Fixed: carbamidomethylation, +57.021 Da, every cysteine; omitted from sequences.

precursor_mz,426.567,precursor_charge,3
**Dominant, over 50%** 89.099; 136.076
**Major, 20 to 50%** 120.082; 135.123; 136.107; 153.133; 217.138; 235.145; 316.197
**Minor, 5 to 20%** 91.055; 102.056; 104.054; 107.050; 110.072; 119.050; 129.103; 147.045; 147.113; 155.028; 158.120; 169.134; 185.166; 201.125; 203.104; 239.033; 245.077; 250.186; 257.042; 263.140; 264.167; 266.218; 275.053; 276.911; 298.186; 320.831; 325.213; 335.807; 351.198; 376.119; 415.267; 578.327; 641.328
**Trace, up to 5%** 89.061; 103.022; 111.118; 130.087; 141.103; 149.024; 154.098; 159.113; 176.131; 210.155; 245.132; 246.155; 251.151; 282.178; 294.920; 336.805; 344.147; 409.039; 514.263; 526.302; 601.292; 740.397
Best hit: K(+6.02)ESYSVYVYK(+6.02)
Conf.: very strong, 99%
Mods: a heavy SILAC label on K1 and a heavy SILAC label on K10; Elemental formula: C48[13C]12H88N12O18; Theoretical neutral mass: 1276.6742 Da; Matched intensity: 42%; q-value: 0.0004
Peaks accounted for:
imm(E): 102.056
y1-H2O: 135.123
imm(Y): 136.076
y1-NH3: 136.107
y1: 153.133
b2-H2O: 246.155
b2: 264.167
y2-H2O: 298.186
y2: 316.197
b3: 351.198
y3: 415.267
b4: 514.263
y4: 578.327
b5: 601.292

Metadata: The sample is from Mus musculus. Enzymatic digestion was performed using trypsin. These are HCD spectra.